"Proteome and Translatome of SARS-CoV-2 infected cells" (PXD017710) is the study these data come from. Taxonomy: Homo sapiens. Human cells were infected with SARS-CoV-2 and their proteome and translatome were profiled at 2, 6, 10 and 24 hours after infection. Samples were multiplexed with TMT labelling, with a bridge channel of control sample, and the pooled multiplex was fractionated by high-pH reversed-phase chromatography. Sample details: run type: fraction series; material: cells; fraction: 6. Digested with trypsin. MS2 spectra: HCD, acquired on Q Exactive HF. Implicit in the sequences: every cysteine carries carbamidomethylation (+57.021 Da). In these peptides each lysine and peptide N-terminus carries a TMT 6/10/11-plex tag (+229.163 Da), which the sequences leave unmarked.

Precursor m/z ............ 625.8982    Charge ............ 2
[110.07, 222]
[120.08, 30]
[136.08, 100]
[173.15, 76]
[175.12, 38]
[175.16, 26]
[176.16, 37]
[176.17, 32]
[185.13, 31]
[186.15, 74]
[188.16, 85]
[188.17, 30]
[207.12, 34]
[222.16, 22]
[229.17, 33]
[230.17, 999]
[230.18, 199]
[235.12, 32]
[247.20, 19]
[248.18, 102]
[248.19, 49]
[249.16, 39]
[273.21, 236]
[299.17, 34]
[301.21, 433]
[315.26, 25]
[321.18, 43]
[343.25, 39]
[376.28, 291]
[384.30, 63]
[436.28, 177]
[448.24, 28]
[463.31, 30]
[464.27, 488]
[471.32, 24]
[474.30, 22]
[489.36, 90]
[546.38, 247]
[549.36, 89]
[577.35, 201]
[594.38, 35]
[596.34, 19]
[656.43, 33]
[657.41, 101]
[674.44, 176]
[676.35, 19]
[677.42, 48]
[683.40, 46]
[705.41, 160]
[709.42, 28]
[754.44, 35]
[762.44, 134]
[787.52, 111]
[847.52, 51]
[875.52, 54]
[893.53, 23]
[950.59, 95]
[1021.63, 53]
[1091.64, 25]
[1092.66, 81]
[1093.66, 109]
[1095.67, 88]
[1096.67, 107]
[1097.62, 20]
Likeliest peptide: AYIQGLK 0.99
Molecular formula: C53[13C]8H101N11[15N]2O14 | Calculated monoisotopic mass: 1249.7800 Da | Mass error: +1.5 ppm | Source protein: All-trans-retinol 13,14-reductase (RETSAT, Q6NUM9) | Protein positions: 175-181 | Neutral mass: 1249.782 Da
Interpreted peaks:
cleaved tag	230.17
b2	464.27
b1	301.21
y1	376.28
y3	546.38
a1	273.21
b3	577.35
a2	436.28
y4	674.44
b4	705.41
b5	762.44
y5	787.52
y4-NH3	657.41
immonium Y	136.08
y6	950.59
y2	489.36
a3	549.36
b6	875.52
a6	847.52
a4	677.42
IQG internal	299.17
y4-H2O	656.43